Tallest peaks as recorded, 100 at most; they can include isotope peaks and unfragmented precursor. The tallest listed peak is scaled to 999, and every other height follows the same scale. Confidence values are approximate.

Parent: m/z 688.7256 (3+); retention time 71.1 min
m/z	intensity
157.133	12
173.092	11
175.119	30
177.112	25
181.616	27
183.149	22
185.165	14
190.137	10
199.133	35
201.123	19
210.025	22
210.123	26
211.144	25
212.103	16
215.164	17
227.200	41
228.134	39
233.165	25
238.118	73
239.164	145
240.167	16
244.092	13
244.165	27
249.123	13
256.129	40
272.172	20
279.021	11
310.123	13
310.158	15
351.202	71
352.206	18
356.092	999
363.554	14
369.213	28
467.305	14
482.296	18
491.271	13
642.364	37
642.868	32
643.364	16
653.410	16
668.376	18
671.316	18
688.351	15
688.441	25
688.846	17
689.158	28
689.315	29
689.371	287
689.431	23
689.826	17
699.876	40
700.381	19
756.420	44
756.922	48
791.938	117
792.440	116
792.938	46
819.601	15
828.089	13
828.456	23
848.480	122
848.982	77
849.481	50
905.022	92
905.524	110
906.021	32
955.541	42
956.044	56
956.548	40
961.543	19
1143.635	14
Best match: (cam)-PTLIALDASLSMLRPVPGR (0.35)
Measured neutral mass: 2063.155 Da
Explained peaks:
y1: 175.119
y12²⁺: 642.364
y13²⁺: 699.876
y14²⁺: 756.420
y15²⁺: 791.938
y16²⁺: 848.480
y17²⁺: 905.022
y18²⁺: 955.541
b2: 256.129
b3: 369.213
b4: 482.296
b2-H2O: 238.118
b3-H2O: 351.202
a2: 228.134
b3-H2O+i: 352.206
y12²⁺+i: 642.868
y12²⁺+2i: 643.364
y13²⁺+i: 700.381
y14²⁺+i: 756.922
y15²⁺+i: 792.440
y15²⁺+2i: 792.938
y16²⁺+i: 848.982
y16²⁺+2i: 849.481
y17²⁺+i: 905.524
y17²⁺+2i: 906.021
y18²⁺+i: 956.044
y18²⁺+2i: 956.548

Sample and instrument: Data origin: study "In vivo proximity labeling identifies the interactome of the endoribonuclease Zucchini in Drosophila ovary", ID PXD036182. The sample was prepared from Drosophila melanogaster. Recorded for this sample: material: ovary; extract: streptavidin-enriched biotinylated peptides. Proteins were subjected to digestion with trypsin. Spectra from Orbitrap Eclipse, fragmentation method HCD.